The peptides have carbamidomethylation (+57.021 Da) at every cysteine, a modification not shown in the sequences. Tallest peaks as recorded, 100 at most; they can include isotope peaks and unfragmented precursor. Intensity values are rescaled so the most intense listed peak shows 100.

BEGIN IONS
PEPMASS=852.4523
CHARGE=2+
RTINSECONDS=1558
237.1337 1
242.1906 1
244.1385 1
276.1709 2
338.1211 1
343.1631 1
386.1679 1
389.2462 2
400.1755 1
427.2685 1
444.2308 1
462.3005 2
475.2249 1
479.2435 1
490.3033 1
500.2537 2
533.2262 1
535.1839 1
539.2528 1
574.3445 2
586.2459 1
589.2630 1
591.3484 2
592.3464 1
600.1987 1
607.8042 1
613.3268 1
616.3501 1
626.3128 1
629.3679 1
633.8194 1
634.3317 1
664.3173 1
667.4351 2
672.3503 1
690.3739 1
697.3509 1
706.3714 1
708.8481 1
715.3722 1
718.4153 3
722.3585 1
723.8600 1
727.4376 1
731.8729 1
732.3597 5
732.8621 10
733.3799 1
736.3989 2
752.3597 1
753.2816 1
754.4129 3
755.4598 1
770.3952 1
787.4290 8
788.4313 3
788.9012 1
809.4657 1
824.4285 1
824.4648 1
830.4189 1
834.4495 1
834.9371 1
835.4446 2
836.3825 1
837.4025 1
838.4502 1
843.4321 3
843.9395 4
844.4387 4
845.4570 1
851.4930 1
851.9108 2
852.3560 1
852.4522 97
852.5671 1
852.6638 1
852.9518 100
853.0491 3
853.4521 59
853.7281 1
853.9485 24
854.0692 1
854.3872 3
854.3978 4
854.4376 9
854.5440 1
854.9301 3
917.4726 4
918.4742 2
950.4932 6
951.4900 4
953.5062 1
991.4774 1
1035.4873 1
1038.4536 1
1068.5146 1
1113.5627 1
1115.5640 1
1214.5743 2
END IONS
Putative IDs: {"KFITTYYPSQSGALK": "highly likely"}
Calculated mass: 1702.8930 Da
Bond coverage: 6 of 14
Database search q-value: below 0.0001
Measured neutral mass: 1702.890 Da
Marked peaks: 276.17 (b2); 490.30 (b4); 591.35 (b5); 592.35 (b5 13C); 607.80 (y11(2+)); 690.37 (y7); 736.40 (b6-H2O); 754.41 (b6); 770.40 (y8-NH3); 787.43 (y8); 788.43 (y8 13C); 843.94 (parent-NH3(2+)); 844.44 (parent-NH3(2+) 13C); 852.45 (parent(2+)); 852.95 (parent(2+) 13C); 853.45 (parent(2+) 13C2); 853.95 (parent(2+) 13C3); 917.47 (b7); 918.47 (b7 13C); 950.49 (y9); 951.49 (y9 13C); 1113.56 (y10)

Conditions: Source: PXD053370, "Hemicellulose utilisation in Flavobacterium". In terms of species, the sample is from Flavobacterium sp. F52. The digest was prepared with trypsin. Instrument = Orbitrap Fusion.